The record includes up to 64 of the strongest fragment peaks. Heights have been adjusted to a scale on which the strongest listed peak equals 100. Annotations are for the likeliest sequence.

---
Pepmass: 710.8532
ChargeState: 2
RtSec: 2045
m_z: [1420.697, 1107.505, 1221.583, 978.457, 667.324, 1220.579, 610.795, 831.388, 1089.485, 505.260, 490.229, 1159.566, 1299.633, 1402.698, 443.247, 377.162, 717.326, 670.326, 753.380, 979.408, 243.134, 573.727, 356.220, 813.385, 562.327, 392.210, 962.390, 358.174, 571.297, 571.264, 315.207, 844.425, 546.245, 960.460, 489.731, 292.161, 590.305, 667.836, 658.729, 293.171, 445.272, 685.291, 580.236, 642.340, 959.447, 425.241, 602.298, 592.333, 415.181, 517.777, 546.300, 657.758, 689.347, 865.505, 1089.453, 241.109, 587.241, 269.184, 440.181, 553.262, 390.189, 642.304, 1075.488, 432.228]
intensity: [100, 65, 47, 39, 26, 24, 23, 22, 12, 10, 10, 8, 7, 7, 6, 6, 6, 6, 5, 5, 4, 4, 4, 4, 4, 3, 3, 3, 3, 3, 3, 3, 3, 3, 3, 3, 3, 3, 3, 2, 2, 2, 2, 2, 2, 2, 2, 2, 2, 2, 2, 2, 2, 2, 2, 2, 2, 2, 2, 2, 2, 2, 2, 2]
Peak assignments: internal-IE at 243.13 | internal-IIE at 356.22 | y3 at 377.16 | b4-H2O at 425.24 | internal-EFY at 440.18 | b4 at 443.25 | y7 2+ at 489.73 | y4 at 505.26 | internal-IEFY at 553.26 | internal-FYYK at 602.30 | y9 2+ at 610.80 | b6 at 753.38 | y6-H2O at 813.39 | y6 at 831.39 | y7 at 978.46 | y8-H2O at 1089.49 | y8 at 1107.51 | b9 at 1159.57 | y9 at 1220.58 | prec at 1420.70
First choice: SIIEFYYKDDK (0.99)
Mods: none | Molecular formula: C67H97N13O21 | Mass error: -0.2 ppm | Bonds covered: 8 of 10 | Protein's organism: Caulobacter vibrioides | Measured neutral mass: 1419.692 Da | Order not fixed by the main ion series: S1-I2, D10-K11

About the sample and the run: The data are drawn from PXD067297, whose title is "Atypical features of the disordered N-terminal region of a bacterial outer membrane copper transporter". The sample originates from Caulobacter vibrioides NA1000. Digestion of the proteins employed trypsin. For these measurements the instrument was timsTOF Pro.